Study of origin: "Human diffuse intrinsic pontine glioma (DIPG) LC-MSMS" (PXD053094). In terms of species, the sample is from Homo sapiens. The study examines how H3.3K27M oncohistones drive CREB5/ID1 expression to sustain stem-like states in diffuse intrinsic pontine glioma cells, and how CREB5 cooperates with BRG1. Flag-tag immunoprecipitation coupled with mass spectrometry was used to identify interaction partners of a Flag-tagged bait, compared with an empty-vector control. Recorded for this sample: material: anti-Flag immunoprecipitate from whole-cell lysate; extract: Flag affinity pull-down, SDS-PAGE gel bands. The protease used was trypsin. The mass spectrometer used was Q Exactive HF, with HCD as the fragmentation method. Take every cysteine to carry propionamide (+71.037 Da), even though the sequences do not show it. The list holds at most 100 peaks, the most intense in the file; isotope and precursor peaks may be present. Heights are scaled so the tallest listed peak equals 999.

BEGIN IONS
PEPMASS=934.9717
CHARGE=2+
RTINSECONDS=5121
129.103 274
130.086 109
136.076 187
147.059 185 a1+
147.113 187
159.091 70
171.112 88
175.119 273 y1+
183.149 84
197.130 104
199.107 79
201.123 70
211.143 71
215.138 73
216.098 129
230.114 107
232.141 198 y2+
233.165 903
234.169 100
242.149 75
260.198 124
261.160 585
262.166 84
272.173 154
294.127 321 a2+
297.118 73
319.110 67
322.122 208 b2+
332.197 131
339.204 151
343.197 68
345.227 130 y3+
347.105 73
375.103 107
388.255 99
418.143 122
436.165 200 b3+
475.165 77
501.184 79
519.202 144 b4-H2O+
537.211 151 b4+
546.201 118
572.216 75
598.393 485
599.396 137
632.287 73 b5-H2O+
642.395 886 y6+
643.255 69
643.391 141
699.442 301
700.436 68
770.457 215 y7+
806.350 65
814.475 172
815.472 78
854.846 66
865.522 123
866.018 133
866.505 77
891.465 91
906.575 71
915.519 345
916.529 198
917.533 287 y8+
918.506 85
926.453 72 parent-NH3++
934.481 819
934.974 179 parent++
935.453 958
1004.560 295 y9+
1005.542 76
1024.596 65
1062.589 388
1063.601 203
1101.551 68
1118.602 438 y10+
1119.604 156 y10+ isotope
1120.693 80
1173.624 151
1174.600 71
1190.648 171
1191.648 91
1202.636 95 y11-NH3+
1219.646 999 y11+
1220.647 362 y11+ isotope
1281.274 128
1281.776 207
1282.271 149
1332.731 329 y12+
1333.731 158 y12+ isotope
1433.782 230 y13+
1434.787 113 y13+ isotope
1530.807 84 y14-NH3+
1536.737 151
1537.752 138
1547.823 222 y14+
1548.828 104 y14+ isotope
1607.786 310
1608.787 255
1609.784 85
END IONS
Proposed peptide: CFNTLTNSFQPSLLGR, high, 99%
PTMs: only the fixed ones | Elemental formula: C82H129N23O25S | Calculated mass: 1867.9251 Da | Precursor error: +2.0 ppm | Share of listed intensity explained: 37% | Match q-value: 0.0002 | Source protein: Double-stranded RNA-specific adenosine deaminase (ADAR, P55265) | Neutral mass: 1867.929 Da | Order not shown by the fragments: C1-F2, P11-L13